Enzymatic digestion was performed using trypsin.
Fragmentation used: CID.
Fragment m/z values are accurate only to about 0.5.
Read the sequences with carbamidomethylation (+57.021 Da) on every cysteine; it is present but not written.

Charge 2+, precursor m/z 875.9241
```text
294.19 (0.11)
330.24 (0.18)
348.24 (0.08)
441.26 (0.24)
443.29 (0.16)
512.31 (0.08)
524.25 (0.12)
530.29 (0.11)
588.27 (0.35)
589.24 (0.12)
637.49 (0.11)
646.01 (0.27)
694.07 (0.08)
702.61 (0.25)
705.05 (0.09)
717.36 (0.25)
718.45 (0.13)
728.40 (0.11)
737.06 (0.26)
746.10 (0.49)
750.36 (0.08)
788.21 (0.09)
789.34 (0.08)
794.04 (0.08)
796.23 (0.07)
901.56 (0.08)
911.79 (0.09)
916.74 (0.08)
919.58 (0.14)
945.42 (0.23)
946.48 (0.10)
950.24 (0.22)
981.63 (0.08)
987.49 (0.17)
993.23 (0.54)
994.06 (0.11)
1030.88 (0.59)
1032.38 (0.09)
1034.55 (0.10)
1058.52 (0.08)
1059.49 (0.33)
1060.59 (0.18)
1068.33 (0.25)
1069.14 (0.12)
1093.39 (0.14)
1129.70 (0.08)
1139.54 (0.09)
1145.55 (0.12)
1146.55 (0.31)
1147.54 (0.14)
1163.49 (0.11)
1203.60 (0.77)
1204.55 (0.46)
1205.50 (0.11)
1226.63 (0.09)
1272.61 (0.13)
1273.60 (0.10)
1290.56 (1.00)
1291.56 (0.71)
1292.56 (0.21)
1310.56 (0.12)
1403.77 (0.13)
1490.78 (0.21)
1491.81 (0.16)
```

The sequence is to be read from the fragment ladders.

Precursor: m/z 875.9241; charge: 2+; neutral mass: 1749.834 Da.

y fragments, read from the C-terminus, starting with one water and one proton (19.018):
y2 294.19: +275.17 = perhaps C(+57.02) + D, or F + K/Q, or K/Q + M(+15.99) (order unknown)
y3 441.26: +147.07 = F
y4 588.27: +147.01 = F
y5 717.36: +129.09 = E
y7 945.42: +228.06 = perhaps D + L/I, or E + V, or M + P, or N + N (order unknown)
y8 1059.49: +114.07 = N
y9 1146.55: +87.06 = S
y10 1203.60: +57.05 = G
y11 1290.56: +86.96 = S
y12 1403.77: +113.21 = L/I
y13 1490.78: +87.01 = S
Difference between MH+ and the last y ion: 260.06 = perhaps E + M, or F + L/I, or L/I + M(+15.99), or P + Y (order unknown)

From the N-terminus, the b series, with one proton (1.007) as its origin:
b(n) 348.24: +347.23 = an open gap
b(n) 919.58: +571.34 = an open gap
b(n) 1034.55: +114.97 = D
b(n) 1163.49: +128.94 = E
b(n) 1310.56: +147.07 = F
(MH+ - H2O) less the final b ion: 422.27 = an open gap

Given the precursor mass, the b ion at 919.58 and the y ion at 945.42 break bonds that are 113.15 apart: L/I

Reading, N- to C-terminus: [260.06 Da]SLSGSNLDEFF[275.17 Da] (unresolved stretches are given as masses). Any L could be I.

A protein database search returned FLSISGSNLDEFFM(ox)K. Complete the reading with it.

- FL: calculated 260.152, observed 260.06
- M(ox)K: calculated 275.130, observed 275.17
Total: 1749.828 Da calculated, 1749.834 Da from the precursor.

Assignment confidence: 0.99
Fragment annotation: 294.19 [y2]; 441.26 [y3]; 588.27 [y4]; 717.36 [y5]; 945.42 [y7]; 1059.49 [y8]; 1146.55 [y9]; 1203.60 [y10]; 1290.56 [y11]; 646.01 [y11 2+]; 1403.77 [y12]; 702.61 [y12 2+]; 1490.78 [y13]; 746.10 [y13 2+]; 348.24 [b3]; 919.58 [b9]; 1034.55 [b10]; 1163.49 [b11]; 1310.56 [b12]; 1129.70 [y9-NH3]; 1272.61 [y11-H2O]; 737.06 [y13-H2O 2+]; 330.24 [b3-H2O]; 443.29 [b4-H2O]; 530.29 [b5-H2O]; 901.56 [b9-H2O]; 1145.55 [b11-H2O]; 589.24 [y4 isotope]; 718.45 [y5 isotope]; 946.48 [y7 isotope]; 1060.59 [y8 isotope]; 1147.54 [y9 isotope]; 1204.55 [y10 isotope]; 1291.56 [y11 isotope]; 1491.81 [y13 isotope]